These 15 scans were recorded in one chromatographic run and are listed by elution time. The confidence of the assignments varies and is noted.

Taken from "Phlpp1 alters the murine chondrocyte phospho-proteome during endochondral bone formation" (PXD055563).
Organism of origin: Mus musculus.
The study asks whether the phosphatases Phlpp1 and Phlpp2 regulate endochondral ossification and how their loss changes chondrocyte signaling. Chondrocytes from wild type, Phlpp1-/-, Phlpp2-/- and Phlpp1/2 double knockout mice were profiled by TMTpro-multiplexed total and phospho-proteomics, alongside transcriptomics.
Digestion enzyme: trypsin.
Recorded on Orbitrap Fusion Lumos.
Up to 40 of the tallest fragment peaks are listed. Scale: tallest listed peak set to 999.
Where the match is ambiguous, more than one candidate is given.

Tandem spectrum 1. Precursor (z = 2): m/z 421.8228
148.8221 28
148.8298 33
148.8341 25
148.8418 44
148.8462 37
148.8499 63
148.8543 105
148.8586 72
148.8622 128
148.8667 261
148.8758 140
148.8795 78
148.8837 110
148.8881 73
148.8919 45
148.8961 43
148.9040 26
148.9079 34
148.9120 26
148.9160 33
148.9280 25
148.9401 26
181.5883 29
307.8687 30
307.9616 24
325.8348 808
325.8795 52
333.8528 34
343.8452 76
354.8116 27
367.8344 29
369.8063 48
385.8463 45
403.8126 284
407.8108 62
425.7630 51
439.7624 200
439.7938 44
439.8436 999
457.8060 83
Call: no reliable match
Measured neutral mass: 841.631 Da

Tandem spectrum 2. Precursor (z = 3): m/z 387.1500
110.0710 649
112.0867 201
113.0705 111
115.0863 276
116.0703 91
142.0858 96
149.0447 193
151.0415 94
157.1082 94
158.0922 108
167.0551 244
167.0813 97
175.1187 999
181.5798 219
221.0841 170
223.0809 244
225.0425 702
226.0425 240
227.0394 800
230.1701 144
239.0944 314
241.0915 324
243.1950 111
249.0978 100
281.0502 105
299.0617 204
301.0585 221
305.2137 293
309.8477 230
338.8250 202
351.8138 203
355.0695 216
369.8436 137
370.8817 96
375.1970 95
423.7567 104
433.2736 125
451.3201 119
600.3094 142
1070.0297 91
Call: no reliable match
Measured neutral mass: 1158.428 Da

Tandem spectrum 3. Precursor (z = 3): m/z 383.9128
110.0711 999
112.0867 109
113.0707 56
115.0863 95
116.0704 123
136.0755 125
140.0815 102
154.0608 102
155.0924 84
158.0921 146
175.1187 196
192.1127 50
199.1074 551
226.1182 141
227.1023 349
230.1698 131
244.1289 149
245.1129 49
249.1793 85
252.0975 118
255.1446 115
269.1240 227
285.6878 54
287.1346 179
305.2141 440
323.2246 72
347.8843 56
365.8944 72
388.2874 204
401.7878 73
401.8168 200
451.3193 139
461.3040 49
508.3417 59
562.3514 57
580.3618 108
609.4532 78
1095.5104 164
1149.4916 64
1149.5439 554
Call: [Acetyl]-MLLSLVK[TMTpro]
How sure: very low
Measured neutral mass: 1148.717 Da
Identified fragments:
whole tag: 305.2141
y1: 451.3193

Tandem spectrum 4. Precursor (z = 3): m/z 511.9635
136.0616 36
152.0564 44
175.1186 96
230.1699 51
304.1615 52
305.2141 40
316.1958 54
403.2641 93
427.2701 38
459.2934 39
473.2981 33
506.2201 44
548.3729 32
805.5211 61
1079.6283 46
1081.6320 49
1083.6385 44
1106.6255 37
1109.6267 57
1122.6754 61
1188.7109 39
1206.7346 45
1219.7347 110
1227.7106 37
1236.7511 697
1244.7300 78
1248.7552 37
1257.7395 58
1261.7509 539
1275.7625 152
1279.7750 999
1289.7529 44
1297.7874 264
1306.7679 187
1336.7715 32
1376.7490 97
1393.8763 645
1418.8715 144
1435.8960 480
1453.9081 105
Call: [TMTpro]-SRT[Phospho]PTK[TMTpro]R
How sure: very low
Close rivals: [TMTpro]-S[Phospho]RTPTK[TMTpro]R, very low
Measured neutral mass: 1532.869 Da
Identified fragments, taking the likeliest candidate:
y1: 175.1186
whole tag: 305.2141
b3-H3PO4++: 316.1958
y4++: 403.2641
y4: 805.5211

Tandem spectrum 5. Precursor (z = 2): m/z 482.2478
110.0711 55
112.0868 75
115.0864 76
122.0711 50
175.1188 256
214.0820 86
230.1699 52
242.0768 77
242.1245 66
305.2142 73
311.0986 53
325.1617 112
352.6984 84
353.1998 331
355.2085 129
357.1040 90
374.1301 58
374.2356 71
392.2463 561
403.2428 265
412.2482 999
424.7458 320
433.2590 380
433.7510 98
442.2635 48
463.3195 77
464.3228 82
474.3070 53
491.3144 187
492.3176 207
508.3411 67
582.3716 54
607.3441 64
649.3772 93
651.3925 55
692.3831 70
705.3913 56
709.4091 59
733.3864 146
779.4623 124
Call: no peptide assigned
Measured neutral mass: 962.481 Da

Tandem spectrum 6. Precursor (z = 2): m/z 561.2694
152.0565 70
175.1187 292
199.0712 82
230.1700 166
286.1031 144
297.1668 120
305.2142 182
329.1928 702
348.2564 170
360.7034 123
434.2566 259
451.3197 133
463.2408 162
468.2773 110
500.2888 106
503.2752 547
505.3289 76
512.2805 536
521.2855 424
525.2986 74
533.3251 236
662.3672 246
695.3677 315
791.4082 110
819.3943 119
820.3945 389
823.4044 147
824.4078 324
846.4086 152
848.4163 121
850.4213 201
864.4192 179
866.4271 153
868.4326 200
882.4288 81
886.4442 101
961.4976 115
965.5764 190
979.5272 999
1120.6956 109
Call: [TMTpro]-YGTS[Phospho]PGR
How sure: very low
Measured neutral mass: 1120.524 Da
Identified fragments:
y1: 175.1187
whole tag: 305.2142
y3: 329.1928
b1: 468.2773
p-H3PO4++: 512.2805
b2: 525.2986
b4-H3PO4: 695.3677

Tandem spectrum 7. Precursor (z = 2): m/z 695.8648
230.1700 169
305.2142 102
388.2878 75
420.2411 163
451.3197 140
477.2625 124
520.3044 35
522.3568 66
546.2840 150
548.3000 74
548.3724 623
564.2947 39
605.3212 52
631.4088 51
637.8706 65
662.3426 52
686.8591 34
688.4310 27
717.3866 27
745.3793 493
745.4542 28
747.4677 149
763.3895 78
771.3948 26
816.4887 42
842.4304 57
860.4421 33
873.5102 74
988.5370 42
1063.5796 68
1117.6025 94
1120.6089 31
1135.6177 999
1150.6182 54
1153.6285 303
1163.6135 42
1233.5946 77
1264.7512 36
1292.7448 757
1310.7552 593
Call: [TMTpro]-ANDS[Phospho]PAK[TMTpro]
How sure: low
Measured neutral mass: 1389.715 Da
Identified fragments:
whole tag: 305.2142
y1: 451.3197
y2: 522.3568
b3: 605.3212
p-H2O++: 686.8591
y4-H3PO4: 688.4310
b5-H3PO4: 771.3948
b6-H3PO4: 842.4304

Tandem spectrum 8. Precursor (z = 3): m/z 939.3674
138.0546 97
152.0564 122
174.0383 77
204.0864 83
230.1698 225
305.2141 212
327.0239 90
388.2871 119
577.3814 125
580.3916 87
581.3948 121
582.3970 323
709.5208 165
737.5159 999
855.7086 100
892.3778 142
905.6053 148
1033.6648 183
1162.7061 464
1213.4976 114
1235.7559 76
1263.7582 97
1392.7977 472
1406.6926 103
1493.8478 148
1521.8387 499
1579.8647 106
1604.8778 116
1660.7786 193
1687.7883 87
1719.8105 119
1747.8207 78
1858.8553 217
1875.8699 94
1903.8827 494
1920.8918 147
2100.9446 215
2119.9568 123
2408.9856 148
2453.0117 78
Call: no reliable match
Measured neutral mass: 2815.080 Da

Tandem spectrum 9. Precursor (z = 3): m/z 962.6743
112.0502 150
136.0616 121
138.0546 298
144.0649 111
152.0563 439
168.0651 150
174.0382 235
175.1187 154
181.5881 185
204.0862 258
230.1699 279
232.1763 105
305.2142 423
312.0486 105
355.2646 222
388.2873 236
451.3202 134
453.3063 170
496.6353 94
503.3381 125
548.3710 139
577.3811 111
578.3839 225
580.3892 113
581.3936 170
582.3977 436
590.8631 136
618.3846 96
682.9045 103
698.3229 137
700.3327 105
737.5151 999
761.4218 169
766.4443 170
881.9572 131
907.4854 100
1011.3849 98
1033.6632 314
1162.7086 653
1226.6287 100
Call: unassigned
Measured neutral mass: 2885.001 Da

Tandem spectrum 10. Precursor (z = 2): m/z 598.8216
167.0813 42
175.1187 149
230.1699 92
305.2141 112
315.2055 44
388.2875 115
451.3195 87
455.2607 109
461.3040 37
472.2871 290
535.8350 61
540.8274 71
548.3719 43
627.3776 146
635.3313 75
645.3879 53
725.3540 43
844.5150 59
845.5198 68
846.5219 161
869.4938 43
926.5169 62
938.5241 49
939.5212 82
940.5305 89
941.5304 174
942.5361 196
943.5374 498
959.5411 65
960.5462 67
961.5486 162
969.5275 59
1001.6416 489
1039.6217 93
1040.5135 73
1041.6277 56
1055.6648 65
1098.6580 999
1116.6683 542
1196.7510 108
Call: [TMTpro]-AT[Phospho]APPSLR
How sure: low
Measured neutral mass: 1195.629 Da
Identified fragments:
y1: 175.1187
whole tag: 305.2141
y4-NH3: 455.2607
y4: 472.2871
b4-H3PO4: 627.3776
b4: 725.3540

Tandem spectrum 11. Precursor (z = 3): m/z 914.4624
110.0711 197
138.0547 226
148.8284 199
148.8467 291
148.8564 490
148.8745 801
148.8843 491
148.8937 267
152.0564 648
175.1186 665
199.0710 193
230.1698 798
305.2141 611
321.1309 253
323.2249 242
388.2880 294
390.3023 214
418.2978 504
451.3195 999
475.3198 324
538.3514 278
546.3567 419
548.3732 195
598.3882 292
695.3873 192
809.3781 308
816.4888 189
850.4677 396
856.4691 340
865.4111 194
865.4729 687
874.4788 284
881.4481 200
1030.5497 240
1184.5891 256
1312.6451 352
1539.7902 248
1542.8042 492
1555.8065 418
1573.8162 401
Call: no peptide assigned
Measured neutral mass: 2740.365 Da

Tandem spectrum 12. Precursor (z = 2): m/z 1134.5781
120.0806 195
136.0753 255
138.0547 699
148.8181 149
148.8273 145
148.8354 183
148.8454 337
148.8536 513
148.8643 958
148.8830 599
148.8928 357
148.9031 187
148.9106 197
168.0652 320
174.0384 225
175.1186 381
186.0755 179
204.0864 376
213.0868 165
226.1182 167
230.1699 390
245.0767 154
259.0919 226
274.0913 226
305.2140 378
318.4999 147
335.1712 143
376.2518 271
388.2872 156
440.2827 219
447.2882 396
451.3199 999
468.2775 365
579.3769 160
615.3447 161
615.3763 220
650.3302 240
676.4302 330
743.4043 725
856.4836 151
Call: not identified
Measured neutral mass: 2267.142 Da

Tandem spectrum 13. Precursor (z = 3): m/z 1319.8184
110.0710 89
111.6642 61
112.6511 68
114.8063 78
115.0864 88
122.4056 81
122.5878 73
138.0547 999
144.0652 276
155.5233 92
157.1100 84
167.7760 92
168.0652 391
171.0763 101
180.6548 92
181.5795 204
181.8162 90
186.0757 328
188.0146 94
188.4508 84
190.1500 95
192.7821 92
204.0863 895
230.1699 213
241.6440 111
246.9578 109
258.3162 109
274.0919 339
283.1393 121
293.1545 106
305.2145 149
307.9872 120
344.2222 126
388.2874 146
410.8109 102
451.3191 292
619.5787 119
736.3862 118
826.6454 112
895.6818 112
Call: no peptide assigned
Measured neutral mass: 3956.433 Da

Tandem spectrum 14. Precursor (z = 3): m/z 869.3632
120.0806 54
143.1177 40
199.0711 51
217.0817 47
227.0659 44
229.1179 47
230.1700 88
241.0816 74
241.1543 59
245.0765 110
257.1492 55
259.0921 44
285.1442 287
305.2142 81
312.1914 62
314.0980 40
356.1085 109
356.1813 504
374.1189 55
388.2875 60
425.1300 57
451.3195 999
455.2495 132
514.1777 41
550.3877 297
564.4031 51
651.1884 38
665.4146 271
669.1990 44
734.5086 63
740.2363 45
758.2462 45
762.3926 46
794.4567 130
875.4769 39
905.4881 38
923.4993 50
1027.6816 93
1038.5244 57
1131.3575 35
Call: [TMTpro]-T[Phospho]EES[Phospho]AEAC[Carbamidomethyl]EEPEDDVK[TMTpro]
How sure: very low
Measured neutral mass: 2605.068 Da
Identified fragments:
whole tag: 305.2142
y1: 451.3195
y5++: 455.2495
y2: 550.3877
y3: 665.4146

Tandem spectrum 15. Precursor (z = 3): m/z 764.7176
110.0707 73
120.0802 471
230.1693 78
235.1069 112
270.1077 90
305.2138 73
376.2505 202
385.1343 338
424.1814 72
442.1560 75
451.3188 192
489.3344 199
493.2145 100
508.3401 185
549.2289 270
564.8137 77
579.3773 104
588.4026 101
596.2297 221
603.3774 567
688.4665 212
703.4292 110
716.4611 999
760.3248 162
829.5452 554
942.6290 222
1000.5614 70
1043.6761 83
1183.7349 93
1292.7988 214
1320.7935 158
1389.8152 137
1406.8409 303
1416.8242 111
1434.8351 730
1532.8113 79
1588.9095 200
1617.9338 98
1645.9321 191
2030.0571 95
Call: [TMTpro]-ALNILQS[Phospho]T[Phospho]NM[Oxidation]AFGK[TMTpro]
How sure: high
Modifications: a TMTpro tag on the N-terminus, phosphorylation on S7, phosphorylation on T8, oxidation on M10 and a TMTpro tag on K14; Share of listed intensity explained: 43%; Measured neutral mass: 2291.131 Da
Identified fragments:
Imm-F: 120.0802
whole tag: 305.2138
b1: 376.2505
y1: 451.3188
b2: 489.3344
y2: 508.3401
b3: 603.3774
a4: 688.4665
b4: 716.4611
b5: 829.5452